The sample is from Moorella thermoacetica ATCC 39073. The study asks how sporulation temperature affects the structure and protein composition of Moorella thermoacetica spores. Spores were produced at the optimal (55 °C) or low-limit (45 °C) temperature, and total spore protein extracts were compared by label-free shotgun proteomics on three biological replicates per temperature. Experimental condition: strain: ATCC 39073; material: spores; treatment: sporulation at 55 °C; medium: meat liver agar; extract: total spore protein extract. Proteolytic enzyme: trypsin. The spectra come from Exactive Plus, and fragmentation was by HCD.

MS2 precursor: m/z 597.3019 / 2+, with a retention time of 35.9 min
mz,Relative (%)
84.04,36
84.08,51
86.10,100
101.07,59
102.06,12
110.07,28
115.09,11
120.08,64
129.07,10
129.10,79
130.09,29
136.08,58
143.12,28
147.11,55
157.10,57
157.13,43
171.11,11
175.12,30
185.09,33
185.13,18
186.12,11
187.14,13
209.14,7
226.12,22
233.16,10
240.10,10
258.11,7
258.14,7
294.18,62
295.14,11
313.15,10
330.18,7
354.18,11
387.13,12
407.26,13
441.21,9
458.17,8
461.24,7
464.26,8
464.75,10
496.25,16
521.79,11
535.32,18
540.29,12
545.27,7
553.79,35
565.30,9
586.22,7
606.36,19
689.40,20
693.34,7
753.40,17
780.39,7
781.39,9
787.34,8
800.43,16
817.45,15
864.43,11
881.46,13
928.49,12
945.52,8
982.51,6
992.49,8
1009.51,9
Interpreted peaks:
m/z 147.11: y1 +K
m/z 294.18: y2 +F
m/z 407.26: y3 +I
m/z 535.32: y5 +GA
m/z 606.36: y6 +A
m/z 753.40: y7 +M[Oxidation]
m/z 881.46: y8 +Q
m/z 1009.51: y9 +Q
m/z 553.79: y10^2 +P
m/z 185.09: b2 +SP
m/z 313.15: b3 +Q
m/z 441.21: b4 +Q
m/z 787.34: b8
m/z 129.10: y1-H2O
m/z 130.09: y1-NH3
m/z 689.40: y7-CH4SO
m/z 817.45: y8-CH4SO
m/z 864.43: y8-NH3
m/z 945.52: y9-CH4SO
m/z 992.49: y9-NH3
m/z 521.79: y10-CH4SO^2
m/z 545.27: y10-NH3^2
m/z 295.14: b3-H2O
m/z 157.10: a2
m/z 565.30: precursor-CH4SO^2
m/z 129.07: internal-AG
m/z 157.13: internal-AI-CO
m/z 185.13: internal-AI
m/z 226.12: internal-PQ
m/z 354.18: internal-PQQ
m/z 84.04: imm Q-NH3
m/z 84.08: imm K-NH3
m/z 86.10: imm L/I
m/z 101.07: imm Q
m/z 120.08: imm F
Potential peptides: {"SPQQM[Oxidation]AGAIFK": 0.99}
Mods: oxidation on M5; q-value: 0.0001; Source protein: Ferredoxin hydrogenase (Moth_1883, Q2RHA6); Residues: 202-212; Protein's organism: Moorella thermoacetica; Neutral mass: 1192.589 Da